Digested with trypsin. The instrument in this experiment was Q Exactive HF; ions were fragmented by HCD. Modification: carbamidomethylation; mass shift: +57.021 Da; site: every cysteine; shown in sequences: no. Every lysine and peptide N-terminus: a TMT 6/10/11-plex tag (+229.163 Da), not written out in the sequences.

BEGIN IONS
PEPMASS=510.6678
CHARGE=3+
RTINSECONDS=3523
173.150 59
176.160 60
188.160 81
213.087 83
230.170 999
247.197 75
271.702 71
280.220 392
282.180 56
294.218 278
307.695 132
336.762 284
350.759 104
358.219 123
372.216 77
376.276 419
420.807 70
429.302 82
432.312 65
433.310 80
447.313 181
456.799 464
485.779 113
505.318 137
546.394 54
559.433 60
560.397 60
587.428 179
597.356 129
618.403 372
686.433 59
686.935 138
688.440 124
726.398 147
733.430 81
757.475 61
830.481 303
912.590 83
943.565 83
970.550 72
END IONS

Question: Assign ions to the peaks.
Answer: tag ion 230.170, b(4)++ 456.799, y(1)+ 376.276, y(3)+ 618.403, y(5)+ 830.481, b(1)++ 294.218, b(1)+ 587.428, y(2)+ 505.318, b(2)++ 350.759, b(4)+ 912.590, y(6)+ 943.565, int PD 213.087, y(4)+ 733.430, a(1)+ 559.433

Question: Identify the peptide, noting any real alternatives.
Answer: KLPDLEK (prob. 99%)